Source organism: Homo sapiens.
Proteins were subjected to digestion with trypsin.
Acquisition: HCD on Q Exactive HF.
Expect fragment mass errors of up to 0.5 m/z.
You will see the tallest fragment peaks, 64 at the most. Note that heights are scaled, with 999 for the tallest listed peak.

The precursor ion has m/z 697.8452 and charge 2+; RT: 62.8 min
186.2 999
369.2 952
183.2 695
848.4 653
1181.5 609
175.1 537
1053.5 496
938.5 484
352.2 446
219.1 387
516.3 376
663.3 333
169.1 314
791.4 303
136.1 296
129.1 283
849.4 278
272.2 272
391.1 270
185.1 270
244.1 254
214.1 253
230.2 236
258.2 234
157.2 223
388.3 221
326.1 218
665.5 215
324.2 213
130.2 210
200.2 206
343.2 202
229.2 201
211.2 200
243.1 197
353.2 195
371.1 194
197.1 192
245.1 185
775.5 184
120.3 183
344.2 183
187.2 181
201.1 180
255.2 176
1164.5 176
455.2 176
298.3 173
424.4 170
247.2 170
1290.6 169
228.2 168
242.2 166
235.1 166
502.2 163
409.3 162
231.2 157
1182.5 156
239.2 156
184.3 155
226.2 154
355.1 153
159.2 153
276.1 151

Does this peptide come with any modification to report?
No reportable modification.

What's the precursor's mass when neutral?
Applying (m/z − 1.00728) × 2 yields 1393.676 Da.

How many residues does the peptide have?
A total of 11 residues.

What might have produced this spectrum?
NVQDFQFFPPR
ID confidence: 0.99
Runners-up: none found

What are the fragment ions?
{"157.2": "y1-H2O", "175.1": "y1", "186.2": "a2", "197.1": "b2-NH3", "214.1": "b2", "255.2": "y2-NH3", "272.2": "y2", "324.2": "b3-H2O", "352.2": "y3-NH3", "369.2": "y3", "516.3": "y4", "663.3": "y5", "791.4": "y6", "938.5": "y7", "1053.5": "y8", "1164.5": "y9-NH3", "1181.5": "y9", "1182.5": "y9 M+1"}

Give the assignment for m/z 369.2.
The identity of the m/z 369.2 peak is y3: the last 3 residues (PPR), charge 1+.

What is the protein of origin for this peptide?
SWI/SNF-related matrix-associated actin-dependent regulator of chromatin subfamily A member 5 (SMARCA5, O60264), residues 770 to 780 (not unique: other genes encoding it, 1).

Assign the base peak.
m/z 186.2 corresponds to a2, i.e. the first 2 residues (NV), charge 1+, minus CO.